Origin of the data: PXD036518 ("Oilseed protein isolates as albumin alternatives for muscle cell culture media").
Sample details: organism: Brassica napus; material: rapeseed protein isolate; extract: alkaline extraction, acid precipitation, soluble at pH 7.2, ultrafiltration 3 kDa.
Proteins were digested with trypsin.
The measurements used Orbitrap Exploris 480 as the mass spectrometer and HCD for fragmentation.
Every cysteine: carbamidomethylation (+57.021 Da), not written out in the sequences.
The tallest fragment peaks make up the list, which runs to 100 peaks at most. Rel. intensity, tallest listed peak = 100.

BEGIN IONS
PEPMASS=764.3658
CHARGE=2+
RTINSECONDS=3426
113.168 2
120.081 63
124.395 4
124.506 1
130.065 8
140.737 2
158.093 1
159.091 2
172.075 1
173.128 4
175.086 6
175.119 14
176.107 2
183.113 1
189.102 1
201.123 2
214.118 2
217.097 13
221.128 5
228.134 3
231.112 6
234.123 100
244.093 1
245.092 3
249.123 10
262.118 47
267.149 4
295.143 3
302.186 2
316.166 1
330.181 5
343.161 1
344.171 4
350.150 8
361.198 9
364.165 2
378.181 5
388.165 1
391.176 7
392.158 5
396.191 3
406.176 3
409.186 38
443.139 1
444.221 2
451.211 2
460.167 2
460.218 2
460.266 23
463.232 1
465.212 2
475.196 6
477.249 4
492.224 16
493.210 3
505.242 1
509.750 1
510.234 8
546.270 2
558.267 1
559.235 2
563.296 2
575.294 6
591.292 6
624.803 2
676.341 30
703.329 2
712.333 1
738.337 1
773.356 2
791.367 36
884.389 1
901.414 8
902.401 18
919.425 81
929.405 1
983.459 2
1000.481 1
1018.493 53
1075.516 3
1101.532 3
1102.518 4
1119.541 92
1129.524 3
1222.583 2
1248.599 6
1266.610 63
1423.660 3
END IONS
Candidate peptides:
* NFFTVQDTDVWR | 0.99
Theoretical neutral mass: 1526.7154 Da; Error: +1.1 ppm; Share of listed intensity explained: 88%; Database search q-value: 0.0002; Neutral mass: 1526.717 Da; Order not fixed by the main ion series: N1-F2
Peak assignments: 234.12: a(2), 1119.54: y(9), 919.43: y(7), 120.08: F immonium, 1266.61: y(10), 1018.49: y(8), 262.12: b(2), 409.19: b(3), 791.37: y(6), 676.34: y(5), 460.27: y(3), 902.40: y(7)-17, 492.22: b(4)-18, 175.12: y(1), 249.12: internal FT, 361.20: y(2), 901.41: y(7)-18, 510.23: b(4), 391.18: b(3)-18, 1248.60: y(10)-18, 591.29: b(5)-18, 231.11: internal FT-18, 575.29: y(4), 221.13: internal FT-28, 392.16: b(3)-17, 267.15: internal FF-28, 173.13: internal TV-28, 1102.52: y(9)-17, 344.17: y(2)-17, 245.09: b(2)-17, 493.21: b(4)-17, 1101.53: y(9)-18, 228.13: internal VQ, 295.14: internal FF, 396.19: y(6)^2, 624.80: y(10)-18^2, 201.12: internal TV, 773.36: y(6)-18, 460.22: y(7)^2, 451.21: y(7)-18^2, 460.17: internal QDTD, 159.09: W immonium, 343.16: internal VQD, 183.11: internal TV-18, 1000.48: y(8)-18, 509.75: y(8)^2, 158.09: y(1)-17, 244.09: internal QD, 558.27: y(4)-17